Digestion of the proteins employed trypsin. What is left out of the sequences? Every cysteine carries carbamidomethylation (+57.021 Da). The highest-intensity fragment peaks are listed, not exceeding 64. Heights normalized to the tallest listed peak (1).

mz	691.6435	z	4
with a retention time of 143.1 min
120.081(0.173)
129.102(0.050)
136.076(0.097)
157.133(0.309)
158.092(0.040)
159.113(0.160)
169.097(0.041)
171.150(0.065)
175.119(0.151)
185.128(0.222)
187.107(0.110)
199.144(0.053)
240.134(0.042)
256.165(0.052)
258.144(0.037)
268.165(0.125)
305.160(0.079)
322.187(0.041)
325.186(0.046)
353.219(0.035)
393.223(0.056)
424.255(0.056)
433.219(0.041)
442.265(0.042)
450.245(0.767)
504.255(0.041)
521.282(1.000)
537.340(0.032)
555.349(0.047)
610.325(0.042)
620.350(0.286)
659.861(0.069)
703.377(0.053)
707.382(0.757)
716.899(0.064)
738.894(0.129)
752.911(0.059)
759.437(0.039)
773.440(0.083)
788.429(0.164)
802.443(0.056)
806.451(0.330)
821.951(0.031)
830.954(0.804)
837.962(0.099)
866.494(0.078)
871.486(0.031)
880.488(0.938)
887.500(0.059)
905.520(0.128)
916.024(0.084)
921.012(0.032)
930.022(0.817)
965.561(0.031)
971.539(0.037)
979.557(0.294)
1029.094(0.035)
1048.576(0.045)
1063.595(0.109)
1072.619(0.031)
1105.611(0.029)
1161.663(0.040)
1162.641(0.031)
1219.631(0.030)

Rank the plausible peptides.
ALASVLLQDHIRDLDVVVVSVAGAFR 99%

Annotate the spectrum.
120.081 = immonium F, 157.133 = a2, 158.092 = y1-NH3, 159.113 = int(SV-CO), 169.097 = int(SV-H2O), 171.150 = int(VV-CO), 175.119 = y1, 185.128 = b2, 187.107 = int(SV), 199.144 = int(VV), 240.134 = int(ASV-H2O), 256.165 = b3, 258.144 = int(ASV), 305.160 = y2-NH3, 322.187 = y2, 325.186 = b4-H2O, 393.223 = y3, 424.255 = b5-H2O, 433.219 = y4-NH3, 442.265 = b5, 450.245 = y4, 504.255 = y5-NH3, 521.282 = y5, 537.340 = b6-H2O, 555.349 = b6, 620.350 = y6, 707.382 = y7, 716.899 = b13^2, 773.440 = b14^2, 806.451 = y8, 821.951 = b15-H2O^2, 830.954 = b15^2, 871.486 = b16-H2O^2, 880.488 = b16^2, 905.520 = y9, 921.012 = b17-H2O^2, 930.022 = b17^2, 979.557 = b18^2, 1029.094 = b19^2, 1048.576 = b10, 1063.595 = b20-H2O^2, 1161.663 = b11

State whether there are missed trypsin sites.
The count is 1, after R12.

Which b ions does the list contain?
b2, b3, b5, b6, b10, b11, b13, b14, b15, b16, b17, b18 and b19.